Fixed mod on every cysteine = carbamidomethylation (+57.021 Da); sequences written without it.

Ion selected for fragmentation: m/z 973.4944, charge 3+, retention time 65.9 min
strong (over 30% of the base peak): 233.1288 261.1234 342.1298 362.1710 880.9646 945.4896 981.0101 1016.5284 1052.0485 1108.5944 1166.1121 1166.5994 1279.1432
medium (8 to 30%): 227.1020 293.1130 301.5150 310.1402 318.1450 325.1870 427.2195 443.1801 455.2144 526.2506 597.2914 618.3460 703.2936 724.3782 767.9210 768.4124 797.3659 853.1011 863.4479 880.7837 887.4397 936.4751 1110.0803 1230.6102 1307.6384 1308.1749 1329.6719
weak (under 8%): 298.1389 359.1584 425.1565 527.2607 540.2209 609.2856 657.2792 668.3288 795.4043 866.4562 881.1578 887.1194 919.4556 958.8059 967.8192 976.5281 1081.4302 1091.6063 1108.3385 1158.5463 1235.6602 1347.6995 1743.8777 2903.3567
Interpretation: YPTPEDLAAAEPEAVEEIIRPTGFFR (firm)
Modifications: none; Matched intensity: 75%; Backbone bonds with an ion: 13 of 25; Neutral mass: 2917.461 Da
Peaks accounted for: 880.9646 [y15 2+], 1279.1432 [y23 2+], 1016.5284 [y18 2+], 1052.0485 [y19 2+], 981.0101 [y17 2+], 1108.5944 [y20 2+], 261.1234 [b2], 342.1298 [PED internal], 362.1710 [b3], 233.1288 [a2], 1166.1121 [y21 2+], 945.4896 [y16 2+], 526.2506 [PEDLA internal], 724.3782 [y6], 227.1020 [PE internal], 1329.6719 [y24 2+], 455.2144 [PEDL internal], 1230.6102 [y22 2+], 618.3460 [y10 2+], 767.9210 [y13 2+], 853.1011 [y23 3+], 703.2936 [b6], 936.4751 [y16-H2O 2+], 597.2914 [PEDLAA internal], 443.1801 [TPED internal], 863.4479 [y7-NH3], 976.5281 [y8-NH3], 1347.6995 [y11-NH3], 298.1389 [AEP internal], 967.8192 [parent-NH3 3+]

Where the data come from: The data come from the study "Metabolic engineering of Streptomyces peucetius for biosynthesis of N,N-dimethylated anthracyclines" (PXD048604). The material is from Streptomyces peucetius subsp. caesius. Cleaved with trypsin. The fragmentation method was HCD, and the measurements were made on Q Exactive HF.